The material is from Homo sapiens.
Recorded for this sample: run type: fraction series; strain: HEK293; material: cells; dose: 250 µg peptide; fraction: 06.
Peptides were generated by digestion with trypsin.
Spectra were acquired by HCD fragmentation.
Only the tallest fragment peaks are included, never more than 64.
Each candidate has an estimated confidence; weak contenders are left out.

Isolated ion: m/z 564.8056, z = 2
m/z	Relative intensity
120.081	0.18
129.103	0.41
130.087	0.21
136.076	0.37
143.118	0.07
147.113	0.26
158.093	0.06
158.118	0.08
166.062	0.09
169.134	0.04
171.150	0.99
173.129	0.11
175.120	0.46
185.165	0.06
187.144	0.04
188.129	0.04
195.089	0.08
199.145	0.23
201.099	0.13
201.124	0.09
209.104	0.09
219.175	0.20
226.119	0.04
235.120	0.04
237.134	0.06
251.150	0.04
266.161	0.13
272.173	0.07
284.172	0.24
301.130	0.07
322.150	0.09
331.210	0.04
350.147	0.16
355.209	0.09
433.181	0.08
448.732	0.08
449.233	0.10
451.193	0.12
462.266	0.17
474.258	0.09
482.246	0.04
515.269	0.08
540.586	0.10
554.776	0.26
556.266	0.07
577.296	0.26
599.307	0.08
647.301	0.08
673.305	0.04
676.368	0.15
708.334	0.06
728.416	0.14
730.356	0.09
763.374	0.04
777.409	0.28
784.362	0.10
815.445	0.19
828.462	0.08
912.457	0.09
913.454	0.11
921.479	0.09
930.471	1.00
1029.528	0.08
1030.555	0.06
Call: VVN[+0.9840]SYPLAHK
How sure: 99%
PTMs: deamidation on N3
Precursor mass error: -0.8 ppm
Backbone bonds with an ion: 7 of 9
From protein: Probable ATP-dependent RNA helicase DDX20 (DDX20, Q9UHI6)
Position in protein: 282-291
Residues whose order the peaks leave open: Y5-L7
Peak identities:
ion	m/z
y1	147.113
y2	284.172
y3	355.209
y6	728.416
y7	815.445
y8	930.471
y9 2+	515.269
b2	199.145
y1-H2O	129.103
y1-NH3	130.087
y2-H2O	266.161
y8-H2O	912.457
a2	171.150
internal AH	209.104
immonium Y	136.076
y8-H2O isotope	913.454